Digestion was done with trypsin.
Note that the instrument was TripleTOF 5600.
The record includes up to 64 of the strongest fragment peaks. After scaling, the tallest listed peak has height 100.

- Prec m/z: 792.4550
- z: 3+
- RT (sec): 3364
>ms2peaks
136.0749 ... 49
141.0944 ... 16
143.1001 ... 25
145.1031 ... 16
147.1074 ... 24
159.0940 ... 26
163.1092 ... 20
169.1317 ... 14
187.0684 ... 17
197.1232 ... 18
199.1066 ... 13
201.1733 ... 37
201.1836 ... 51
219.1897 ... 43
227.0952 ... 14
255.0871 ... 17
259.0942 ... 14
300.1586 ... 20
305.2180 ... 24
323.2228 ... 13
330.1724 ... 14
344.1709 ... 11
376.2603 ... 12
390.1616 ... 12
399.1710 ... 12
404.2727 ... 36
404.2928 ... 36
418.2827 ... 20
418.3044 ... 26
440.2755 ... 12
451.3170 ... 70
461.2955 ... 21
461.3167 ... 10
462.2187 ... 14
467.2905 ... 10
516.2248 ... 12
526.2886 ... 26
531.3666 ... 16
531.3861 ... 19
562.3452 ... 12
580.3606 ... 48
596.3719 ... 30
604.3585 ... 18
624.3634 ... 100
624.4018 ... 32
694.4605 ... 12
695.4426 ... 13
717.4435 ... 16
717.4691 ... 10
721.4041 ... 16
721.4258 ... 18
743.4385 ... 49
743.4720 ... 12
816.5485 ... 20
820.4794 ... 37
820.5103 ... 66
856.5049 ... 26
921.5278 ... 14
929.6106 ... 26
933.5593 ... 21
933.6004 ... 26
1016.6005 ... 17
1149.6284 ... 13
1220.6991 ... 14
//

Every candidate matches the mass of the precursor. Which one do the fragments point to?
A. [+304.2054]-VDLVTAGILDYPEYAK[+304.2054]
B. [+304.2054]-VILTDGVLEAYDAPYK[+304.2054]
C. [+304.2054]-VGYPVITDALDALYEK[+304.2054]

Candidate C. The b and y ions that match come to 1 for A, 1 for B and 11 for C.

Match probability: 99%
Explained peaks:
- 136.0749: Y immonium
- 451.3170: y1
- 461.2955: b2
- 526.2886: internal PVITD
- 562.3452: y2-H2O
- 580.3606: y2
- 596.3719: a3
- 624.3634: b3
- 721.4258: b4
- 743.4385: y3
- 820.4794: b5
- 856.5049: y4
- 933.5593: b6
- 1016.6005: b7-H2O
- 1149.6284: b8
- 1220.6991: b9